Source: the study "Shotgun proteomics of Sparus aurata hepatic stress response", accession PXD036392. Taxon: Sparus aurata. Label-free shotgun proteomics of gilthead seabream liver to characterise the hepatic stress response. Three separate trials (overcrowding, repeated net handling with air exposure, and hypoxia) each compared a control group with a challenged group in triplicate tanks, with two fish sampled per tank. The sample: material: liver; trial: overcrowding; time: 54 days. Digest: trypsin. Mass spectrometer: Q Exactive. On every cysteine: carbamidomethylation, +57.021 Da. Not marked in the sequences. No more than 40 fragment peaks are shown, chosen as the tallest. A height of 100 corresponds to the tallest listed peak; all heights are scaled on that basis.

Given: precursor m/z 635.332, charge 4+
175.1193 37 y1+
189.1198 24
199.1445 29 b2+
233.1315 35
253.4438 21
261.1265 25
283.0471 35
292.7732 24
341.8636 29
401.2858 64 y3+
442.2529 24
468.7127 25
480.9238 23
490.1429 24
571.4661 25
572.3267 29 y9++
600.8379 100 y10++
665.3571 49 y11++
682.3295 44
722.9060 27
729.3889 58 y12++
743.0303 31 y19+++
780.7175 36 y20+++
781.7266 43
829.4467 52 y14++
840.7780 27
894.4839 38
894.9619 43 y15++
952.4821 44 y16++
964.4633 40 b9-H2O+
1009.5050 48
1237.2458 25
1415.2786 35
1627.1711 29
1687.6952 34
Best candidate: VVLGEHDMTVQEGTEQIRDILR
ID confidence: confident, 99%
Also possible: none in contention
Elemental formula: C107H180N32O37S; Calculated mass: 2537.2908 Da; Explained intensity: 48%; Bond coverage: 11 of 21; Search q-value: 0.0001; Source protein: Proproteinase E-like (LOC115590847, A0A671WFH4); Observed mass: 2537.299 Da